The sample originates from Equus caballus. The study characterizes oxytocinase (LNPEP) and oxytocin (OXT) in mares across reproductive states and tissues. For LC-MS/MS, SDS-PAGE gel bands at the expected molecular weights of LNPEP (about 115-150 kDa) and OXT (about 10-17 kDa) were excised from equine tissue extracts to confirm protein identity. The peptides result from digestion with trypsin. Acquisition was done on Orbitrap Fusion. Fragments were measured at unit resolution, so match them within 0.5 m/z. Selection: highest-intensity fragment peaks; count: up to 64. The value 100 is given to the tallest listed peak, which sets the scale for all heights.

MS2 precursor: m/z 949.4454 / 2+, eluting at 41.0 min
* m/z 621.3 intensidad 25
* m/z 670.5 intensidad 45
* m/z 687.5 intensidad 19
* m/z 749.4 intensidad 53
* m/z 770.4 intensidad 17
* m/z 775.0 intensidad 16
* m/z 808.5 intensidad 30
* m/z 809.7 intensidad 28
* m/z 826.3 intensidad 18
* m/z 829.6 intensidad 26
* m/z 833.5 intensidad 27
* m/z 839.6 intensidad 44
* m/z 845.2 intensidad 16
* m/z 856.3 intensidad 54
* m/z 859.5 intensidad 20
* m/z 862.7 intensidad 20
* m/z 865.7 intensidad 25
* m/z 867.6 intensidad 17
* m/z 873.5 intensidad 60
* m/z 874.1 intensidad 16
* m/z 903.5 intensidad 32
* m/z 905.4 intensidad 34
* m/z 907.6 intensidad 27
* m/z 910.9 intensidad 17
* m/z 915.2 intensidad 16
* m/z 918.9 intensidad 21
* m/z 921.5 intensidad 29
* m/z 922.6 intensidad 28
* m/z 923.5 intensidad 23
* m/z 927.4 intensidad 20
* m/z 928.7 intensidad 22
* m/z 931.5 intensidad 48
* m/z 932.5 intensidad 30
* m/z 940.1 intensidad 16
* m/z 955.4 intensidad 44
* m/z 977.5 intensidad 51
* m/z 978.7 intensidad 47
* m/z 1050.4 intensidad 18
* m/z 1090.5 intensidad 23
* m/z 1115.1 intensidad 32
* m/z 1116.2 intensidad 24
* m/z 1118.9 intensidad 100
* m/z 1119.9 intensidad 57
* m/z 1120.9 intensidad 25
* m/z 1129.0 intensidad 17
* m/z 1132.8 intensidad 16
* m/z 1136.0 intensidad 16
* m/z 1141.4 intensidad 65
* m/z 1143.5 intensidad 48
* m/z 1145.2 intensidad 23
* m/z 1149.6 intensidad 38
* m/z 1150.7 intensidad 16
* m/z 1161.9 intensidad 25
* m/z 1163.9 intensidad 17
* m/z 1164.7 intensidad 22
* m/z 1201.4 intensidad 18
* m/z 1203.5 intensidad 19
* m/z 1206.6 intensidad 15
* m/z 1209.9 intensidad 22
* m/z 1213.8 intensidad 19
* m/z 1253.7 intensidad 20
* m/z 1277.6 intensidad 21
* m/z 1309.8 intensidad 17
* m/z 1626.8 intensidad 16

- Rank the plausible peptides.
  GDETELYIDIGAYGEPR, probability 99%

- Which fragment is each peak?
  y(5) at 621.3, y(7) at 749.4, y(8) at 862.7, y(9) at 977.5, y(10) at 1090.5, y(11) at 1253.7, b(7) at 808.5, b(8) at 921.5, b(10) at 1149.6, b(11) at 1206.6, b(12) at 1277.6, b(15) at 1626.8, b(8)-H2O at 903.5, b(10) 13C at 1150.7

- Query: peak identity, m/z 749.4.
  The ion y(7) gives the peak at m/z 749.4; it corresponds to the last 7 residues (GAYGEPR), charge 1+.

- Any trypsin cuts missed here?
  None.

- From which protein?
  Delta(24)-sterol reductase (DHCR24, A0A9L0SHN5), residues 498 to 514.

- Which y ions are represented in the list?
  y5, y7, y8, y9, y10 and y11.